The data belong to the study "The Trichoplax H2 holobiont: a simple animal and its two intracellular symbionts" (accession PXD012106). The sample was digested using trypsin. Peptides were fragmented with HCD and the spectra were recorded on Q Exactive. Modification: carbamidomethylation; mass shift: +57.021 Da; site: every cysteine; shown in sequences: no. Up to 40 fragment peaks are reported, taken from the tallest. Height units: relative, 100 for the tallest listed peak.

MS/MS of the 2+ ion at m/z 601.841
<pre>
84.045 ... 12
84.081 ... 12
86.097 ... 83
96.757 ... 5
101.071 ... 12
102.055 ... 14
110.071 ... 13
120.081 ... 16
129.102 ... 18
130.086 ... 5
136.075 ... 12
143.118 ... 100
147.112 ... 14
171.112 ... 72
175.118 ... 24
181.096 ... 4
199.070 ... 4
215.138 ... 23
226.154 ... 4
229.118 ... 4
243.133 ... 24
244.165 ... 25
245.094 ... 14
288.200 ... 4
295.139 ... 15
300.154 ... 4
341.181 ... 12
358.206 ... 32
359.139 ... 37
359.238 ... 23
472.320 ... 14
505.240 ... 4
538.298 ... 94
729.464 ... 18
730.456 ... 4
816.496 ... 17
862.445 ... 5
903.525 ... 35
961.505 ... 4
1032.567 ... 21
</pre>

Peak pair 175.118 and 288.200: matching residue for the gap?
Observed difference: 113.082. Matching residue: leucine or isoleucine (L/I). Residue mass: 113.084.

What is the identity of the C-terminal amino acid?
Arginine [R].

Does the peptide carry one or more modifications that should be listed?
Modifications to report: none.

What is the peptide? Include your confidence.
- AVESSGSIIAIR: 99%

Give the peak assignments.
175.118 → y1
288.200 → y2
359.238 → y3
472.320 → y4
729.464 → y7
816.496 → y8
903.525 → y9
1032.567 → y10
171.112 → b2
300.154 → b3
143.118 → a2
229.118 → internal VE
84.045 → imm. E-H2O
86.097 → imm. L/I
102.055 → imm. E

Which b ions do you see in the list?
b2 and b3.

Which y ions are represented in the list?
y1, y2, y3, y4, y7, y8, y9 and y10.

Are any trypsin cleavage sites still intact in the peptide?
The peptide contains none.

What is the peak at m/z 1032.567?
Assignment for m/z 1032.567: y10, i.e. the last 10 residues (ESSGSIIAIR), charge 1+.